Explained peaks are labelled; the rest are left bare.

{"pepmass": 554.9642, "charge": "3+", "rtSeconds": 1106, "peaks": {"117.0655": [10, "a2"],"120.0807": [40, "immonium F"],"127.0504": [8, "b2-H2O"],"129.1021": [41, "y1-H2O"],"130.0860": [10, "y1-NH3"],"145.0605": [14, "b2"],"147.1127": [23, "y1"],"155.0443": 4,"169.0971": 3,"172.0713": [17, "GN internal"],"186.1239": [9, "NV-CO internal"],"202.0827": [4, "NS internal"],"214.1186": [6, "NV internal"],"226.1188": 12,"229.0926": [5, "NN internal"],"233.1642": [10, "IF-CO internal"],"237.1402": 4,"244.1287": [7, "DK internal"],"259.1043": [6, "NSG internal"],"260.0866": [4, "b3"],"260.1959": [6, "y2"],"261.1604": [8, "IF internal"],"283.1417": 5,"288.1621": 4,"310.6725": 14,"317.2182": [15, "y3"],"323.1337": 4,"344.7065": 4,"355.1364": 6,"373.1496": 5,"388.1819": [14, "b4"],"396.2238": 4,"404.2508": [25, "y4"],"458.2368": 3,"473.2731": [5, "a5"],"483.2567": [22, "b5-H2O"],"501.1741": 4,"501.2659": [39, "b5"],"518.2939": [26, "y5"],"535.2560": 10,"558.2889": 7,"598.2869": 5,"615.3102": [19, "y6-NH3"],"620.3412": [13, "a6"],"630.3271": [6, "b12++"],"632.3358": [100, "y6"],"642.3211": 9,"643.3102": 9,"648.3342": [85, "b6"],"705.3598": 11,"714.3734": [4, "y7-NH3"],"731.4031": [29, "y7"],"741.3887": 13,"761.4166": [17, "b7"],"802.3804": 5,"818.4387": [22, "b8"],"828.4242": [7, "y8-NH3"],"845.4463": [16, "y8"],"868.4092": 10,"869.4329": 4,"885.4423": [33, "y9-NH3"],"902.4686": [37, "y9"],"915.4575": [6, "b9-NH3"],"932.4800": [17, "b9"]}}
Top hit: SGDKIFIGNVNNSGLK, 0.99
Modified residues: none
Molecular formula: C72H119N21O24
Intensity explained: 83%
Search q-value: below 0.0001

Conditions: The sample was digested using trypsin. The mass spectrometer used for acquisition was Orbitrap Exploris 480.